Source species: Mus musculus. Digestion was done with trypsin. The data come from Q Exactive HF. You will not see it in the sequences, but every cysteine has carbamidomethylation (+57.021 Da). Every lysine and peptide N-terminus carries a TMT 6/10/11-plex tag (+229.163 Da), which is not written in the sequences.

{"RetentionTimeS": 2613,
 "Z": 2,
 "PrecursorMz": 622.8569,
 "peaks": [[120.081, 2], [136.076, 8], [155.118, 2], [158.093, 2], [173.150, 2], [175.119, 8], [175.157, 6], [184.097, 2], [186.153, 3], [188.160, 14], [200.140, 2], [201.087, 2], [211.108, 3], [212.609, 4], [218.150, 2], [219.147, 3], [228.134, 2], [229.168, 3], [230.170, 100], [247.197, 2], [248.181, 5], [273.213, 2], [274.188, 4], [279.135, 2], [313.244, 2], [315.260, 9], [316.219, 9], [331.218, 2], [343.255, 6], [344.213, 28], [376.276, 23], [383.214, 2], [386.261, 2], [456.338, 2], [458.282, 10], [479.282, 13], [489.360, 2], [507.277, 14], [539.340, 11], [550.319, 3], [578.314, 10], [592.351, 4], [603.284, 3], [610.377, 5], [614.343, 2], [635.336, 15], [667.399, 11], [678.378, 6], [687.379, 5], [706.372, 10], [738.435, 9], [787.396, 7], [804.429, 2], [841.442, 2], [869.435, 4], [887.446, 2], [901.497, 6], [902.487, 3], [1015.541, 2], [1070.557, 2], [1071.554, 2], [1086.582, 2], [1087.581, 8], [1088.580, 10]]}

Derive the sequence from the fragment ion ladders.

Precursor neutral mass is 1243.699 Da (m/z 622.8569, charge state 2+).

The y ladder begins at 19.018 (water plus a proton) and is read from the C-terminus:
y1 376.276: +357.258 = K(+229.16)
y2 539.340: +163.064 = Y
y3 610.377: +71.037 = A
y4 667.399: +57.022 = G
y5 738.435: +71.036 = A
y6 901.497: +163.062 = Y
Subtract the last y ion from the whole peptide (MH+): 343.21 = N with the terminal +229.16

b series read N-terminus first; origin at a proton (1.007):
b1 344.213: +343.206 = N with the terminal +229.16
b2 507.277: +163.064 = Y
b3 578.314: +71.037 = A
b4 635.336: +57.022 = G
b5 706.372: +71.036 = A
b6 869.435: +163.063 = Y
MH+ minus water minus the last b ion: 357.26 = K(+229.16)

So the match is NYAGAYK, and its mass works out to 1243.697 Da.

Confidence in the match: almost certain
Interpreted peaks: 376.28 -> y1, 539.34 -> y2, 610.38 -> y3, 667.40 -> y4, 738.44 -> y5, 901.50 -> y6, 344.21 -> b1, 507.28 -> b2, 578.31 -> b3, 635.34 -> b4, 706.37 -> b5, 869.44 -> b6, 316.22 -> a1, 479.28 -> a2, 550.32 -> a3, 678.38 -> a5, 841.44 -> a6, 614.34 -> precursor-NH3++, 136.08 -> Y immonium, 230.17 -> cleaved tag